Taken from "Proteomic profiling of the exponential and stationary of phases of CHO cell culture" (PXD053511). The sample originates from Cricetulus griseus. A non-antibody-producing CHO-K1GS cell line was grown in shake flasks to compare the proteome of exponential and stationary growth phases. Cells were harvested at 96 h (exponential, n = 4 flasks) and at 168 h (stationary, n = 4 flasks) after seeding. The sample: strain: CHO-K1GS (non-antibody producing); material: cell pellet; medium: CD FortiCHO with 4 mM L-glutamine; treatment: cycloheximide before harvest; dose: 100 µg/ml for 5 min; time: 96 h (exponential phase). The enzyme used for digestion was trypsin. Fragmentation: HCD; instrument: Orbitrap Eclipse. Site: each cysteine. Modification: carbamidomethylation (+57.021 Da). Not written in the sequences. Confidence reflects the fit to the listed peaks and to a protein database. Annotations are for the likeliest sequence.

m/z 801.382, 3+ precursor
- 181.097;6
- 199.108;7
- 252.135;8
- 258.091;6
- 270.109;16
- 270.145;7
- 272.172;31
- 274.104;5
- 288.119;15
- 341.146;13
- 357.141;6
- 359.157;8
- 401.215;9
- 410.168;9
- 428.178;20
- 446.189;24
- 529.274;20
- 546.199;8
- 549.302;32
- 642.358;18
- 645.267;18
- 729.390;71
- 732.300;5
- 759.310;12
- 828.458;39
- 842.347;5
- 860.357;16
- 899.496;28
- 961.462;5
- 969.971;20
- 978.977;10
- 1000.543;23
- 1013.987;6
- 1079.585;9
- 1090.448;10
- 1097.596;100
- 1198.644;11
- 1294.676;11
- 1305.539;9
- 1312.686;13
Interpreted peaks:
internal TP-H2O	181.097
internal TP	199.108
internal PTA-H2O	252.135
internal PC	258.091
b3-H2O	270.109
internal PTA	270.145
y2	272.172
b3	288.119
b4-H2O	341.146
b4	359.157
y3	401.215
b5-H2O	428.178
b5	446.189
y4	529.274
internal PCSSN	546.199
y10++	549.302
y5	642.358
internal PCSSNV	645.267
y6	729.390
y7	828.458
y8	899.496
y18-H2O++	969.971
y18++	978.977
y9	1000.543
y19-NH3++	1013.987
y10-H2O	1079.585
b11	1090.448
y10	1097.596
y11	1198.644
y12-H2O	1294.676
b13	1305.539
y12	1312.686
Sequence: ADTASPCSSNVNTPTAVSLQEPR, probability 99%
PTMs: only the fixed ones
Calculated monoisotopic mass: 2401.1180 Da
Explained intensity: 91%
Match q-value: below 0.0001
Protein: La-related protein 4 isoform X2 (Larp4, A0A9J7JC52)
Residues: 591-613
Stretches of unproven order: A1-T3, P6-V11, P22-R23